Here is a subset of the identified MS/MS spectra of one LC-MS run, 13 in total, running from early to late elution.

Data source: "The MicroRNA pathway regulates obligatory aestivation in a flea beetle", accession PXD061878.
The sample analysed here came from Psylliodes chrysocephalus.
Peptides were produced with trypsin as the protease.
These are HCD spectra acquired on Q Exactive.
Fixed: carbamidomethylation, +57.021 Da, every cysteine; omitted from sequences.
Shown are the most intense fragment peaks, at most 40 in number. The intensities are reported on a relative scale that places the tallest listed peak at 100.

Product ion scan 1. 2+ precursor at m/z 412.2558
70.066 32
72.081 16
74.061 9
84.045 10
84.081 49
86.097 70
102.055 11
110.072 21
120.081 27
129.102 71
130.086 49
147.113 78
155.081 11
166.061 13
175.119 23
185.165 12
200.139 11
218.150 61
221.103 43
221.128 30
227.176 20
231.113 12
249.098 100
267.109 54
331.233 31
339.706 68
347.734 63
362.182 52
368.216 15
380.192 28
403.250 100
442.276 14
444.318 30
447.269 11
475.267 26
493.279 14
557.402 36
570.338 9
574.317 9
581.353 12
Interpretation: EHLLLAK
ID confidence: very high
Next best: none in contention
Peak annotations:
70.066 32 ?
72.081 16 ?
74.061 9 ?
84.045 10 E-H2O immonium
84.081 49 K-NH3 immonium
86.097 70 L/I immonium
102.055 11 a1
110.072 21 H immonium
120.081 27 ?
129.102 71 y1-H2O
130.086 49 y1-NH3
147.113 78 y1
155.081 11 ?
166.061 13 ?
175.119 23 ?
185.165 12 ?
200.139 11 y2-H2O
218.150 61 y2
221.103 43 ?
221.128 30 ?
227.176 20 int LL
231.113 12 ?
249.098 100 b2-H2O
267.109 54 b2
331.233 31 y3
339.706 68 ?
347.734 63 y6(2+)
362.182 52 b3-H2O
368.216 15 ?
380.192 28 b3
403.250 100 prec-H2O(2+)
442.276 14 ?
444.318 30 y4
447.269 11 ?
475.267 26 b4-H2O
493.279 14 b4
557.402 36 y5
570.338 9 ?
574.317 9 ?
581.353 12 ?

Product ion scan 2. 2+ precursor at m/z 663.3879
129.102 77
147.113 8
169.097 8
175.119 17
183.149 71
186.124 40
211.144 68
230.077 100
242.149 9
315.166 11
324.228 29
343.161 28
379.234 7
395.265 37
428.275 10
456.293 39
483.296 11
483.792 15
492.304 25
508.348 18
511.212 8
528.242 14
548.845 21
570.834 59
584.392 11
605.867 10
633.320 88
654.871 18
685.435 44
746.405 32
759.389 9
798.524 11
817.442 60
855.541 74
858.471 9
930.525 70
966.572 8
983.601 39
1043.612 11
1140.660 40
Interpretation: GKPIIALPSSTNK
ID confidence: high
Next best: none in contention
Peak annotations:
129.102 77 y1-H2O
147.113 8 y1
169.097 8 b2-NH3
175.119 17 ?
183.149 71 ?
186.124 40 b2
211.144 68 ?
230.077 100 ?
242.149 9 ?
315.166 11 ?
324.228 29 int PII
343.161 28 ?
379.234 7 b4-NH3
395.265 37 int PIIA
428.275 10 ?
456.293 39 ?
483.296 11 ?
483.792 15 ?
492.304 25 ?
508.348 18 int PIIAL
511.212 8 ?
528.242 14 ?
548.845 21 ?
570.834 59 y11(2+)
584.392 11 ?
605.867 10 ?
633.320 88 y6
654.871 18 ?
685.435 44 ?
746.405 32 y7
759.389 9 ?
798.524 11 ?
817.442 60 y8
855.541 74 ?
858.471 9 ?
930.525 70 y9
966.572 8 ?
983.601 39 ?
1043.612 11 y10
1140.660 40 y11

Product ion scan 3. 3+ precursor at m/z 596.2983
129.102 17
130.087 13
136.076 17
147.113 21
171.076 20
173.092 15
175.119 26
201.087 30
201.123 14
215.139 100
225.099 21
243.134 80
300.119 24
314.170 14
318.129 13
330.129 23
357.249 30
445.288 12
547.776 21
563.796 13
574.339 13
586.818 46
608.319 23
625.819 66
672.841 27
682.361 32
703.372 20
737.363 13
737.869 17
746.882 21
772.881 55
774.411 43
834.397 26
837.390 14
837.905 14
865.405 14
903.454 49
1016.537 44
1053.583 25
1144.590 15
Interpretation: LEAEEAQLEAEEAAKR
ID confidence: very high
Next best: none in contention
Peak annotations:
129.102 17 ?
130.087 13 ?
136.076 17 ?
147.113 21 ?
171.076 20 ?
173.092 15 int EA-CO
175.119 26 y1
201.087 30 int EA
201.123 14 ?
215.139 100 a2
225.099 21 ?
243.134 80 b2
300.119 24 ?
314.170 14 b3
318.129 13 ?
330.129 23 int EAE
357.249 30 ?
445.288 12 y4
547.776 21 ?
563.796 13 y10-H2O(2+)
574.339 13 ?
586.818 46 ?
608.319 23 y11(2+)
625.819 66 ?
672.841 27 y12(2+)
682.361 32 ?
703.372 20 y6
737.363 13 y13(2+)
737.869 17 y13(2+) M+1
746.882 21 ?
772.881 55 y14(2+)
774.411 43 y7
834.397 26 ?
837.390 14 ?
837.905 14 ?
865.405 14 ?
903.454 49 y8
1016.537 44 y9
1053.583 25 ?
1144.590 15 y10

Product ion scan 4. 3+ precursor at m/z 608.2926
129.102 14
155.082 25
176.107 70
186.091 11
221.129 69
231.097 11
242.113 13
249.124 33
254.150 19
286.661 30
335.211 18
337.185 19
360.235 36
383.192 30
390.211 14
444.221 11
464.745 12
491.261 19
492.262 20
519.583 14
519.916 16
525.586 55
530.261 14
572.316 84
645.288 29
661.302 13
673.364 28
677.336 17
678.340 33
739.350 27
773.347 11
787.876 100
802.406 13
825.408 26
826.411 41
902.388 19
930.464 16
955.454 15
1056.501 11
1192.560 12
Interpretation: FTPGVEFDQETPDGRK
ID confidence: very high
Next best: none in contention
Peak annotations:
129.102 14 y1-H2O
155.082 25 int PG
176.107 70 ?
186.091 11 ?
221.129 69 a2
231.097 11 int ET
242.113 13 ?
249.124 33 b2
254.150 19 int PGV
286.661 30 y5(2+)
335.211 18 ?
337.185 19 y6(2+)
360.235 36 y3
383.192 30 int PGVE
390.211 14 ?
444.221 11 ?
464.745 12 ?
491.261 19 ?
492.262 20 ?
519.583 14 ?
519.916 16 ?
525.586 55 y14(3+)
530.261 14 int PGVEF
572.316 84 y5
645.288 29 int PGVEFD
661.302 13 y11(2+)
673.364 28 y6
677.336 17 ?
678.340 33 ?
739.350 27 y13(2+)
773.347 11 ?
787.876 100 y14(2+)
802.406 13 y7
825.408 26 ?
826.411 41 ?
902.388 19 ?
930.464 16 y8
955.454 15 ?
1056.501 11 ?
1192.560 12 y10

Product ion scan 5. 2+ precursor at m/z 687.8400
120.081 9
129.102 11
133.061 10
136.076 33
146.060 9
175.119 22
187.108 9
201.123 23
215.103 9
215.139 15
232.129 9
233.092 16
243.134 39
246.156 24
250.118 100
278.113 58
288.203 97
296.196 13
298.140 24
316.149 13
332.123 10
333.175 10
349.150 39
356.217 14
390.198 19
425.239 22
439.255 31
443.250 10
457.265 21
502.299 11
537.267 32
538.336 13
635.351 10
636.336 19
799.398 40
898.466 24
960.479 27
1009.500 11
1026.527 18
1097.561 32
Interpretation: NYAQVYVFNEK
ID confidence: very high
Next best: none in contention
Peak annotations:
120.081 9 F immonium
129.102 11 y1-H2O
133.061 10 ?
136.076 33 Y immonium
146.060 9 ?
175.119 22 ?
187.108 9 ?
201.123 23 ?
215.103 9 ?
215.139 15 ?
232.129 9 ?
233.092 16 ?
243.134 39 ?
246.156 24 ?
250.118 100 a2
278.113 58 b2
288.203 97 ?
296.196 13 ?
298.140 24 ?
316.149 13 ?
332.123 10 b3-NH3
333.175 10 ?
349.150 39 b3
356.217 14 ?
390.198 19 y3
425.239 22 ?
439.255 31 ?
443.250 10 ?
457.265 21 ?
502.299 11 ?
537.267 32 y4
538.336 13 ?
635.351 10 ?
636.336 19 y5
799.398 40 y6
898.466 24 y7
960.479 27 ?
1009.500 11 y8-NH3
1026.527 18 y8
1097.561 32 y9

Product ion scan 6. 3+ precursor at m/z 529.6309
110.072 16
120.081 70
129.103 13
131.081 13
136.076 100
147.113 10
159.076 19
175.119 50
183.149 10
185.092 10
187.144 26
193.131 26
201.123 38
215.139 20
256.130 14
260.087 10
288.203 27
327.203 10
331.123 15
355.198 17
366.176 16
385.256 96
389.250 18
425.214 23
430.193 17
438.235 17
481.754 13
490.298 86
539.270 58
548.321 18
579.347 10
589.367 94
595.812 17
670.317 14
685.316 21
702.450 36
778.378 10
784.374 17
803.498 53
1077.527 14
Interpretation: ASGDVPSAVTLVTTIR
ID confidence: very high
Next best: none in contention
Peak annotations:
110.072 16 ?
120.081 70 ?
129.103 13 ?
131.081 13 a2
136.076 100 ?
147.113 10 ?
159.076 19 b2
175.119 50 y1
183.149 10 ?
185.092 10 int PS
187.144 26 int TL-CO
193.131 26 ?
201.123 38 int VT
215.139 20 int TL
256.130 14 int PSA
260.087 10 int SGD
288.203 27 y2
327.203 10 ?
331.123 15 b4
355.198 17 int VPSA
366.176 16 ?
385.256 96 ?
389.250 18 y3
425.214 23 ?
430.193 17 b5
438.235 17 ?
481.754 13 ?
490.298 86 y4
539.270 58 ?
548.321 18 ?
579.347 10 y11(2+)
589.367 94 y5
595.812 17 ?
670.317 14 ?
685.316 21 b8
702.450 36 y6
778.378 10 ?
784.374 17 ?
803.498 53 y7
1077.527 14 ?

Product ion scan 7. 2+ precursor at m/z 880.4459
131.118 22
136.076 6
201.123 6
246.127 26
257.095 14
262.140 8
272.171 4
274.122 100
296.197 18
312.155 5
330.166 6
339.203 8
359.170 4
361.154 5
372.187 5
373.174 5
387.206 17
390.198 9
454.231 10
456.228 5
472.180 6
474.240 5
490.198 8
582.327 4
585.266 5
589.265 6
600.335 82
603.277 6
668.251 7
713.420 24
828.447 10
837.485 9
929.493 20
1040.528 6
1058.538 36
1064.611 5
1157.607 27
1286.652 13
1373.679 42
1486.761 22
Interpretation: LCISEVETDLPLQDK
ID confidence: very high
Next best: none in contention
Peak annotations:
131.118 22 ?
136.076 6 ?
201.123 6 int IS
246.127 26 a2
257.095 14 ?
262.140 8 y2
272.171 4 ?
274.122 100 b2
296.197 18 ?
312.155 5 int ISE-H2O
330.166 6 int ISE
339.203 8 int PLQ
359.170 4 ?
361.154 5 int CIS
372.187 5 y3-H2O
373.174 5 y3-NH3
387.206 17 b3
390.198 9 y3
454.231 10 int PLQD
456.228 5 b4-H2O
472.180 6 ?
474.240 5 b4
490.198 8 int CISE
582.327 4 y5-H2O
585.266 5 b5-H2O
589.265 6 ?
600.335 82 y5
603.277 6 b5
668.251 7 ?
713.420 24 y6
828.447 10 y7
837.485 9 ?
929.493 20 y8
1040.528 6 y9-H2O
1058.538 36 y9
1064.611 5 ?
1157.607 27 y10
1286.652 13 y11
1373.679 42 y12
1486.761 22 y13

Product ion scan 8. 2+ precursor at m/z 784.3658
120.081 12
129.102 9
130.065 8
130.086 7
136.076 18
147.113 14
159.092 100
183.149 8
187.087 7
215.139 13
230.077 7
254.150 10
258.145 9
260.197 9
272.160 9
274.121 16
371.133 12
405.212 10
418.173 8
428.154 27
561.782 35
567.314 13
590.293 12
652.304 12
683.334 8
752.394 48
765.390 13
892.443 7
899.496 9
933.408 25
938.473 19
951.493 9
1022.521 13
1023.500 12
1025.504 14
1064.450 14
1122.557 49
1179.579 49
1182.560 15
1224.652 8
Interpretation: SGLFVMPDMNAETR
ID confidence: high
Next best: none in contention
Peak annotations:
120.081 12 F immonium
129.102 9 ?
130.065 8 ?
130.086 7 ?
136.076 18 ?
147.113 14 ?
159.092 100 ?
183.149 8 ?
187.087 7 ?
215.139 13 ?
230.077 7 ?
254.150 10 ?
258.145 9 b3
260.197 9 ?
272.160 9 ?
274.121 16 ?
371.133 12 ?
405.212 10 b4
418.173 8 ?
428.154 27 ?
561.782 35 ?
567.314 13 ?
590.293 12 y5
652.304 12 ?
683.334 8 ?
752.394 48 ?
765.390 13 ?
892.443 7 ?
899.496 9 ?
933.408 25 y8
938.473 19 ?
951.493 9 ?
1022.521 13 ?
1023.500 12 ?
1025.504 14 ?
1064.450 14 y9
1122.557 49 ?
1179.579 49 ?
1182.560 15 ?
1224.652 8 ?
Apparently also in the isolation window: NSWGPSWGQSGYIK [z=2] - y1 (147.11) | y2 (260.20) | y5 (567.31) | y7 (752.39) | y8 (938.47) | y9 (1025.50) | y10 (1122.56) | y11 (1179.58)

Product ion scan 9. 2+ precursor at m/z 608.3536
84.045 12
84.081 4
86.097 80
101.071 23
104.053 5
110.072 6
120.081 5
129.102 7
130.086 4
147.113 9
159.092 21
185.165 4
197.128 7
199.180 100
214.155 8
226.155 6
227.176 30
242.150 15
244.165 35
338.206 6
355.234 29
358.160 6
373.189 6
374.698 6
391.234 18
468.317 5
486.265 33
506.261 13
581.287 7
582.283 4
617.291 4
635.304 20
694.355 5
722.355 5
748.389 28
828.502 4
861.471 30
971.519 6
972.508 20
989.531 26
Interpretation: LIQLLEDFPK
ID confidence: very high
Next best: none in contention
Peak annotations:
84.045 12 E-H2O immonium
84.081 4 K-NH3 immonium
86.097 80 L/I immonium
101.071 23 Q immonium
104.053 5 ?
110.072 6 ?
120.081 5 F immonium
129.102 7 y1-H2O
130.086 4 y1-NH3
147.113 9 y1
159.092 21 ?
185.165 4 ?
197.128 7 ?
199.180 100 a2
214.155 8 int IQ-CO
226.155 6 y2-H2O
227.176 30 b2
242.150 15 int IQ
244.165 35 y2
338.206 6 b3-NH3
355.234 29 b3
358.160 6 int LED
373.189 6 ?
374.698 6 y6(2+)
391.234 18 y3
468.317 5 b4
486.265 33 y8-H2O(2+)
506.261 13 y4
581.287 7 ?
582.283 4 ?
617.291 4 y5-H2O
635.304 20 y5
694.355 5 ?
722.355 5 ?
748.389 28 y6
828.502 4 ?
861.471 30 y7
971.519 6 y8-H2O
972.508 20 y8-NH3
989.531 26 y8

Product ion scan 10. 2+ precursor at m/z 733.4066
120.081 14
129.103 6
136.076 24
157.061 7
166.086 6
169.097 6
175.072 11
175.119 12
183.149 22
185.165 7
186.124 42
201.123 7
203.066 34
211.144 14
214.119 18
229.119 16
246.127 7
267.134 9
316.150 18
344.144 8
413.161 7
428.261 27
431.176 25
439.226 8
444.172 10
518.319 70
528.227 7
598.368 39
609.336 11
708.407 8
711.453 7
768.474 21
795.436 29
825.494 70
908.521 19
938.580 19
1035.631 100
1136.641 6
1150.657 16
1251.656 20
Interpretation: SDLDPLGGIGIGPVR
ID confidence: very high
Next best: none in contention
Peak annotations:
120.081 14 ?
129.103 6 ?
136.076 24 ?
157.061 7 ?
166.086 6 ?
169.097 6 ?
175.072 11 a2
175.119 12 y1
183.149 22 int PL-CO
185.165 7 ?
186.124 42 ?
201.123 7 int DL-CO
203.066 34 b2
211.144 14 int PL
214.119 18 ?
229.119 16 int DL
246.127 7 ?
267.134 9 ?
316.150 18 b3
344.144 8 int DLD
413.161 7 ?
428.261 27 y4
431.176 25 b4
439.226 8 ?
444.172 10 ?
518.319 70 y11(2+)
528.227 7 b5
598.368 39 y6
609.336 11 ?
708.407 8 ?
711.453 7 y7
768.474 21 y8
795.436 29 ?
825.494 70 y9
908.521 19 ?
938.580 19 y10
1035.631 100 y11
1136.641 6 ?
1150.657 16 y12
1251.656 20 ?

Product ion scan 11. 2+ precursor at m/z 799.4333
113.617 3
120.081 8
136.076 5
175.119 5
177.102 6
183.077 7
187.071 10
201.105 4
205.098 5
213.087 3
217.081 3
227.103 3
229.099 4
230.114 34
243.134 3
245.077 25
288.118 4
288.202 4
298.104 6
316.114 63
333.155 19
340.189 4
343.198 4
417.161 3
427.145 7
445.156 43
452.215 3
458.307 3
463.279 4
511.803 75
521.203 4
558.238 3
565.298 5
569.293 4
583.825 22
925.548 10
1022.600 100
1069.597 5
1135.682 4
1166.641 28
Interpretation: GFQVPPAELEELIR
ID confidence: high
Next best: none in contention
Peak annotations:
113.617 3 ?
120.081 8 F immonium
136.076 5 ?
175.119 5 y1
177.102 6 a2
183.077 7 ?
187.071 10 ?
201.105 4 ?
205.098 5 b2
213.087 3 ?
217.081 3 ?
227.103 3 ?
229.099 4 ?
230.114 34 ?
243.134 3 ?
245.077 25 ?
288.118 4 ?
288.202 4 y2
298.104 6 ?
316.114 63 ?
333.155 19 b3
340.189 4 ?
343.198 4 ?
417.161 3 ?
427.145 7 ?
445.156 43 ?
452.215 3 ?
458.307 3 ?
463.279 4 ?
511.803 75 ?
521.203 4 ?
558.238 3 ?
565.298 5 ?
569.293 4 ?
583.825 22 y10(2+)
925.548 10 ?
1022.600 100 ?
1069.597 5 y9
1135.682 4 ?
1166.641 28 y10

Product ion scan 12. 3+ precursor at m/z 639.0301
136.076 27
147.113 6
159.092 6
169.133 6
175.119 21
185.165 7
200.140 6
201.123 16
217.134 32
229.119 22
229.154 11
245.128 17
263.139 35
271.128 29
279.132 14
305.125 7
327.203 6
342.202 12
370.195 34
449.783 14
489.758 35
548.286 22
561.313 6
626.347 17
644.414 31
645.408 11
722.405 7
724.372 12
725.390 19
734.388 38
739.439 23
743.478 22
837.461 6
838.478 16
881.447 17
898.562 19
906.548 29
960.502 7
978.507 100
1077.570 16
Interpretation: LDLAVNLVVPFSVIMER
ID confidence: very high
Next best: none in contention
Peak annotations:
136.076 27 ?
147.113 6 ?
159.092 6 ?
169.133 6 ?
175.119 21 y1
185.165 7 ?
200.140 6 ?
201.123 16 a2
217.134 32 int PF-CO
229.119 22 b2
229.154 11 ?
245.128 17 int PF
263.139 35 ?
271.128 29 ?
279.132 14 ?
305.125 7 ?
327.203 6 int VNL
342.202 12 b3
370.195 34 ?
449.783 14 ?
489.758 35 y8(2+)
548.286 22 y4
561.313 6 ?
626.347 17 b6
644.414 31 ?
645.408 11 ?
722.405 7 b7-NH3
724.372 12 ?
725.390 19 ?
734.388 38 y6
739.439 23 b7
743.478 22 ?
837.461 6 ?
838.478 16 ?
881.447 17 y7
898.562 19 ?
906.548 29 ?
960.502 7 y8-H2O
978.507 100 y8
1077.570 16 y9

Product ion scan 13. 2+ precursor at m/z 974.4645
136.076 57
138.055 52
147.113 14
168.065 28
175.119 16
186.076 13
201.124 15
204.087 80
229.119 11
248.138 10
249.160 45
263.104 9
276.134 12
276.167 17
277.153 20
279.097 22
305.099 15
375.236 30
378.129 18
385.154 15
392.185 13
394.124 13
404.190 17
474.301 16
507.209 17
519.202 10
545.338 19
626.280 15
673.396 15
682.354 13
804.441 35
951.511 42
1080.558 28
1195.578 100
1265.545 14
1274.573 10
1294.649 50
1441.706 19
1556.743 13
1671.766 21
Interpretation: LYDDFVDEFMQAVVTR
ID confidence: very high
Next best: none in contention
Peak annotations:
136.076 57 Y immonium
138.055 52 ?
147.113 14 ?
168.065 28 ?
175.119 16 y1
186.076 13 ?
201.124 15 int VT
204.087 80 ?
229.119 11 ?
248.138 10 ?
249.160 45 a2
263.104 9 int DF
276.134 12 ?
276.167 17 y2
277.153 20 b2
279.097 22 int YD
305.099 15 ?
375.236 30 y3
378.129 18 int DDF
385.154 15 ?
392.185 13 b3
394.124 13 int YDD
404.190 17 ?
474.301 16 y4
507.209 17 b4
519.202 10 ?
545.338 19 y5
626.280 15 ?
673.396 15 y6
682.354 13 ?
804.441 35 y7
951.511 42 y8
1080.558 28 y9
1195.578 100 y10
1265.545 14 ?
1274.573 10 ?
1294.649 50 y11
1441.706 19 y12
1556.743 13 y13
1671.766 21 y14